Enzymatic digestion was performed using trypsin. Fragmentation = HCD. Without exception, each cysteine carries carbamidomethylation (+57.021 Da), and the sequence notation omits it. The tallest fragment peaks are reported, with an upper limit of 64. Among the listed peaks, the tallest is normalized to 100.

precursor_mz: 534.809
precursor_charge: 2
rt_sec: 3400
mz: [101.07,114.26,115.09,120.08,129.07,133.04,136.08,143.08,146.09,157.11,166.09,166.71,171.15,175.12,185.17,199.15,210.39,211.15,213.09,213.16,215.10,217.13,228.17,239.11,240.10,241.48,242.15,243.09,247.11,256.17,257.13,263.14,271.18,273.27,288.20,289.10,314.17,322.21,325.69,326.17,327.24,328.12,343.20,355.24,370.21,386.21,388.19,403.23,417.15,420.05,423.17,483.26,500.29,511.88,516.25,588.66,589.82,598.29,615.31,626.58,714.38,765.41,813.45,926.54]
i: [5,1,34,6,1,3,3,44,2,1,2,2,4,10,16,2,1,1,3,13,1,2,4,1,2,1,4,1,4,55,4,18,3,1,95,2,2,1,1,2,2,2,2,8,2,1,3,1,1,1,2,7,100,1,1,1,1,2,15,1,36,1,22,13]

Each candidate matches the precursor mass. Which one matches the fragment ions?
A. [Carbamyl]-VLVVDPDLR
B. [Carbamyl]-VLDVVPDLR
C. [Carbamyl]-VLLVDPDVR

Result: A, [Carbamyl]-VLVVDPDLR.

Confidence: almost certain
Assignments: 115.09 -> a1+, 143.08 -> b1+, 157.11 -> y1-H2O+, 171.15 -> internal-VV-CO, 175.12 -> y1+, 185.17 -> internal-LV-CO, 199.15 -> internal-VV, 213.09 -> internal-DP, 213.16 -> internal-LV, 215.10 -> internal-VD, 228.17 -> a2+, 256.17 -> b2+, 271.18 -> y2-NH3+, 288.20 -> y2+, 314.17 -> internal-VVD, 326.17 -> internal-PDL, 327.24 -> a3+, 328.12 -> internal-DPD, 355.24 -> b3+, 386.21 -> y3-NH3+, 403.23 -> y3+, 483.26 -> y4-NH3+, 500.29 -> y4+, 598.29 -> y5-NH3+, 615.31 -> y5+, 714.38 -> y6+, 813.45 -> y7+, 926.54 -> y8+